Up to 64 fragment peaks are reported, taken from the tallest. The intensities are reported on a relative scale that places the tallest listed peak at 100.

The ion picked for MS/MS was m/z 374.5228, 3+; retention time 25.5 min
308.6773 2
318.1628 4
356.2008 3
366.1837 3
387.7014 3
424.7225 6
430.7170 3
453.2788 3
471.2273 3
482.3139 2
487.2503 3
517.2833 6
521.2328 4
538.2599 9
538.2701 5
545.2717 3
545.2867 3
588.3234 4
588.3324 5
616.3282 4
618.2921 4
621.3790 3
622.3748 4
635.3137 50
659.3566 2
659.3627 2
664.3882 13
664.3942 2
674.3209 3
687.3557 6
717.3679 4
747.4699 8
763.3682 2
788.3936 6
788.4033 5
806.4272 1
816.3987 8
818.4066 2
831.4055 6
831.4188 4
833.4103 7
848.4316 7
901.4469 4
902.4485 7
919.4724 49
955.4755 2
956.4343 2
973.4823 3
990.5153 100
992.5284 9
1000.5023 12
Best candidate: MAAGRPYAER [secure, 99%]
PTMs: none
Elemental formula: C47H76N16O14S
Calculated mass: 1120.5448 Da
Matched intensity: 63%
Cleavages seen: 6 of 9
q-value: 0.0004
Labelled peaks: 990.5153 -> y(9), 635.3137 -> y(5), 919.4724 -> y(8), 538.2599 -> y(4), 848.4316 -> y(7), 902.4485 -> y(8)-NH3, 831.4055 -> y(7)-NH3, 424.7225 -> y(7)++, 318.1628 -> y(5)++, 618.2921 -> y(5)-NH3, 901.4469 -> y(8)-H2O, 521.2328 -> y(4)-NH3, 973.4823 -> y(9)-NH3, 487.2503 -> b(5), 387.7014 -> y(6)-NH3++, 818.4066 -> b(8)

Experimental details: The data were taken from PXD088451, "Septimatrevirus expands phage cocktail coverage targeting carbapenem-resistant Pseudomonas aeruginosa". Proteins were cut into peptides with trypsin. Instrument used: timsTOF HT.